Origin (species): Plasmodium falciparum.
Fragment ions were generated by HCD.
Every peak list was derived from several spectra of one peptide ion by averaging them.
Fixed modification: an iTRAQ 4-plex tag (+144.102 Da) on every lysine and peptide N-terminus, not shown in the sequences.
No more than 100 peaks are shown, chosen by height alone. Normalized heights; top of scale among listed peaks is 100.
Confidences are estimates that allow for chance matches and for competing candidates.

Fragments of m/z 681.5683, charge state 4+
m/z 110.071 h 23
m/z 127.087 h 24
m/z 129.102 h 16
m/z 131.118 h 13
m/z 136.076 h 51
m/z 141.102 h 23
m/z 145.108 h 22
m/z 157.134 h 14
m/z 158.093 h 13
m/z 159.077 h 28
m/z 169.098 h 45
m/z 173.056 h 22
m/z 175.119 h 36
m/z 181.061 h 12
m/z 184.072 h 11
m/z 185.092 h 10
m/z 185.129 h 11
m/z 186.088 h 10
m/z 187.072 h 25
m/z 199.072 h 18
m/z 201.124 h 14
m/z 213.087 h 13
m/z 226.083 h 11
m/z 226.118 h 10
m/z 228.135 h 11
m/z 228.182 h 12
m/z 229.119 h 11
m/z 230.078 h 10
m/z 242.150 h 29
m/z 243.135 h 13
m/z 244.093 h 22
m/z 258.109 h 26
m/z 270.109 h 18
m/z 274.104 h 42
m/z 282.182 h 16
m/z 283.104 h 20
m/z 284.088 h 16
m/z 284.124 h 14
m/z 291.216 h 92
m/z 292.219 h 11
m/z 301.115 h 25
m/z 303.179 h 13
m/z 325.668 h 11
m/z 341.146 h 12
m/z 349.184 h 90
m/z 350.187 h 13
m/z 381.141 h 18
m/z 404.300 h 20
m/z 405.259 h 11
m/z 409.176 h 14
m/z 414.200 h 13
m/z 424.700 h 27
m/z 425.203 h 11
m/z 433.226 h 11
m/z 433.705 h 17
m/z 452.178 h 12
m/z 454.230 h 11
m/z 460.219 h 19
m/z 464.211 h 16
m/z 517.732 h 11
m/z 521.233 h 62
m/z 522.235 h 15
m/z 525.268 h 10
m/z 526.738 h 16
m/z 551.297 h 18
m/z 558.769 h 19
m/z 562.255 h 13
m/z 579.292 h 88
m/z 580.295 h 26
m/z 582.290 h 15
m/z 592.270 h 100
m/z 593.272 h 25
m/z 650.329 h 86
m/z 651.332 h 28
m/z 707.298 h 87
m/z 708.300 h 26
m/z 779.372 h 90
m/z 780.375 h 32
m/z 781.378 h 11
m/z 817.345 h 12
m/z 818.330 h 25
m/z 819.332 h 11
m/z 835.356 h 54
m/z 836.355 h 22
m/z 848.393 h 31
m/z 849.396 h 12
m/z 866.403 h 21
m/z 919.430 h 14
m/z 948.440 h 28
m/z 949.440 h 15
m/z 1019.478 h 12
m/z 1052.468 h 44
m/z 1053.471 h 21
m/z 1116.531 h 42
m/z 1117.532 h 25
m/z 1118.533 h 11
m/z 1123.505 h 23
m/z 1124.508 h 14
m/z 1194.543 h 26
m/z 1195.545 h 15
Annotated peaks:
175.119 → y1
349.184 → y3
464.211 → y4
521.233 → y5
592.270 → y6
707.298 → y7
835.356 → y8
948.440 → y9
1019.478 → y10
1116.531 → y11
558.769 → y11(2+)
303.179 → b2
579.292 → b4
650.329 → b5
779.372 → b6
866.403 → b7
1052.468 → b9
1123.505 → b10
1194.543 → b11
158.093 → y1-NH3
817.345 → y8-H2O
818.330 → y8-NH3
409.176 → y8-H2O(2+)
848.393 → b7-H2O
919.430 → b8-H2O
551.297 → a4
141.102 → int(PA-CO)
157.134 → int(AL-CO)
159.077 → int(SA)
169.098 → int(PA)
173.056 → int(GD)
185.092 → int(DP-CO)
185.129 → int(AL)
186.088 → int(QG)
187.072 → int(AD)
213.087 → int(DP)
242.150 → int(LQ)
244.093 → int(QD)
258.109 → int(ADA)
270.109 → int(GDP)
274.104 → int(SAD)
282.182 → int(PAL)
284.124 → int(DPA)
301.115 → int(QGD)
341.146 → int(GDPA)
414.200 → int(LQGD)
525.268 → int(PALQD)
145.108 → whole tag
350.187 → y3 isotope
522.235 → y5 isotope
580.295 → b4 isotope
593.272 → y6 isotope
651.332 → b5 isotope
708.300 → y7 isotope
780.375 → b6 isotope
781.378 → b6 2nd isotope
819.332 → y8-NH3 isotope
836.355 → y8 isotope
849.396 → b7-H2O isotope
949.440 → y9 isotope
1053.471 → b9 isotope
1117.532 → y11 isotope
1118.533 → y11 2nd isotope
1124.508 → b10 isotope
1195.545 → b11 isotope
Peptide call: GTEFAESADAALQGDPALQDAGDSSR
P(correct): 99%
Formula: C109[13C]3H175N32[15N]O46
Theoretical neutral mass: 2722.2440 Da